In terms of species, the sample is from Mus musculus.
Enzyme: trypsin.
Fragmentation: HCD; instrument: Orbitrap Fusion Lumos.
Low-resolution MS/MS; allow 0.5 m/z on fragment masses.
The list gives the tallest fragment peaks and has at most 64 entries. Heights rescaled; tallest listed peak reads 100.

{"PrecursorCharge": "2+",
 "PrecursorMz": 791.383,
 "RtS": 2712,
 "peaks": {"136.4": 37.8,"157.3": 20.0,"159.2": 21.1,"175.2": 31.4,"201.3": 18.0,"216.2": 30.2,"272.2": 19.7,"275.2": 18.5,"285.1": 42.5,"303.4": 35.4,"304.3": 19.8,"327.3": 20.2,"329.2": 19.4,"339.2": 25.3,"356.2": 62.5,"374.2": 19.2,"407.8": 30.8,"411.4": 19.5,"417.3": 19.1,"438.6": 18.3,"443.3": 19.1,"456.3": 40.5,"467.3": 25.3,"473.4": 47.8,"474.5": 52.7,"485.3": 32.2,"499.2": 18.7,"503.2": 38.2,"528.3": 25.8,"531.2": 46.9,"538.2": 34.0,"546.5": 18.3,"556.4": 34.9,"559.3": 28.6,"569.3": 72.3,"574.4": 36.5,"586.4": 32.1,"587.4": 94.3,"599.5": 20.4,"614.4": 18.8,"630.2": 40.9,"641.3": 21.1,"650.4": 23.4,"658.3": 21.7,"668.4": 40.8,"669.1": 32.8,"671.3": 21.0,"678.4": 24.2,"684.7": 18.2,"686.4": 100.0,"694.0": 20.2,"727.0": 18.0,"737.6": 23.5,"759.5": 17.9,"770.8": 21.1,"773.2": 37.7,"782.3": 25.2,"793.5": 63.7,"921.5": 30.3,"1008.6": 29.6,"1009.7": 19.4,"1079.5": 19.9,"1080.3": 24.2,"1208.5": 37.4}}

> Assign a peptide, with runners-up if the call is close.
TGGSAEASGAYVNLER
Chance of being right: 99%

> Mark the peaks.
136.4 imm Y, 157.3 y1-H2O, 159.2 b2, 175.2 y1, 216.2 b3, 275.2 a4, 285.1 b4-H2O, 303.4 b4, 356.2 b5-H2O, 374.2 b5, 417.3 y3, 485.3 b6-H2O, 503.2 b6, 531.2 y4, 556.4 b7-H2O, 574.4 b7, 630.2 y5, 782.3 p-H2O++, 793.5 y6, 921.5 y8, 1008.6 y9, 1009.7 y9 iso1, 1079.5 y10, 1208.5 y11